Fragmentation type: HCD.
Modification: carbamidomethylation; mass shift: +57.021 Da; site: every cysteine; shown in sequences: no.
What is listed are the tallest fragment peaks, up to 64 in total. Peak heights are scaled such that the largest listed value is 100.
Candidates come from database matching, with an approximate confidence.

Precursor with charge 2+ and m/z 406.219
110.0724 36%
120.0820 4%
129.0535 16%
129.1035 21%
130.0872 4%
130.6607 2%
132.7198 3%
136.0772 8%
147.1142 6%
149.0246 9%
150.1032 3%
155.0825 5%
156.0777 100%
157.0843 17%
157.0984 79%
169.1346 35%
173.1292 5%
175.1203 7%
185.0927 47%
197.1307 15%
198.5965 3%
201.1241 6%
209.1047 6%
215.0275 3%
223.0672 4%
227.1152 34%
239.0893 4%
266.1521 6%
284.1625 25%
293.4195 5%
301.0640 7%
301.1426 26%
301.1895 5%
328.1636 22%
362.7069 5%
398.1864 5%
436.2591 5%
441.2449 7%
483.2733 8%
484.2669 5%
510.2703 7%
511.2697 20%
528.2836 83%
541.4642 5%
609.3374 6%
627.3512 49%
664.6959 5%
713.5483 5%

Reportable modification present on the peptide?
No reportable modification.

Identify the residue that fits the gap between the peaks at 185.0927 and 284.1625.
The difference is 99.0698, which corresponds to valine (V), residue mass 99.0684.

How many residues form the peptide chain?
It contains 8 residues.

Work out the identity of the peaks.
* 110.0724 = Imm-H
* 156.0777 = y1
* 157.0984 = a2
* 169.1346 = internal PV-CO
* 173.1292 = internal SL-CO
* 185.0927 = b2
* 197.1307 = internal PV
* 201.1241 = internal SL
* 209.1047 = y2-H2O
* 227.1152 = y2
* 266.1521 = b3-H2O
* 284.1625 = b3
* 328.1636 = y3
* 362.7069 = y7++
* 441.2449 = y4
* 510.2703 = y5-H2O
* 528.2836 = y5
* 609.3374 = y6-H2O
* 627.3512 = y6

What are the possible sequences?
SPVSLTAH
Estimated probability: 0.99

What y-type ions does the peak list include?
y1, y2, y3, y4, y5, y6 and y7.

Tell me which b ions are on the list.
b2 and b3.

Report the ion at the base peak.
Identity of m/z 156.0777: y1 - the last residue (H), charge 1+.

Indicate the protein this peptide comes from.
Retinoblastoma-like protein 1 (RBL1, P28749), residues 749 to 756.